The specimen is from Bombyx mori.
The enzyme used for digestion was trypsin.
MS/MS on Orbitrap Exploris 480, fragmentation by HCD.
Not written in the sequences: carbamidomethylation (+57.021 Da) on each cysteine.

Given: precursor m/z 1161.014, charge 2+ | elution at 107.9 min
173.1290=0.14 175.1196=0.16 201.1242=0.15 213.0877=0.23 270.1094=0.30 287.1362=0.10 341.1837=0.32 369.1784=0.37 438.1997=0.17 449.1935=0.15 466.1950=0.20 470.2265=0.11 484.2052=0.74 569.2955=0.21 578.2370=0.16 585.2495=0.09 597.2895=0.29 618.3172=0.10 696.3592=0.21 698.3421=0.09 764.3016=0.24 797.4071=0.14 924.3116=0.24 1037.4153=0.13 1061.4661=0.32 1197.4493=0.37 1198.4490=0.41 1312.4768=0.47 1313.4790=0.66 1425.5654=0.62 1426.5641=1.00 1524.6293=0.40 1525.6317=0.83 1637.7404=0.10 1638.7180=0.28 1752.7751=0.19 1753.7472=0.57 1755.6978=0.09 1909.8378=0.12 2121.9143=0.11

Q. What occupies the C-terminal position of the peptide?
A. R, that is, arginine.

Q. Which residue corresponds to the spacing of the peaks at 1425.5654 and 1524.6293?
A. gap=99.0639; residue=valine (V); residue mass=99.0684

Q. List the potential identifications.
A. VTPDGVDIVLDCLCGEECNR 99%

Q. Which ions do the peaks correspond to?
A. y1 = 175.1196 | y3 = 449.1935 | y4 = 578.2370 | y6 = 764.3016 | y8 = 1037.4153 | y9 = 1197.4493 | y10 = 1312.4768 | y11 = 1425.5654 | y12 = 1524.6293 | b2 = 201.1242 | b5 = 470.2265 | b6 = 569.2955 | b8 = 797.4071 | a2 = 173.1290 | internal PDG = 270.1094 | internal PDGV = 369.1784 | internal PDGVD = 484.2052 | internal PDGVDI = 597.2895 | y9 iso1 = 1198.4490 | y10 iso1 = 1313.4790 | y11 iso1 = 1426.5641

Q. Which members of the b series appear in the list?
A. b2, b5, b6 and b8.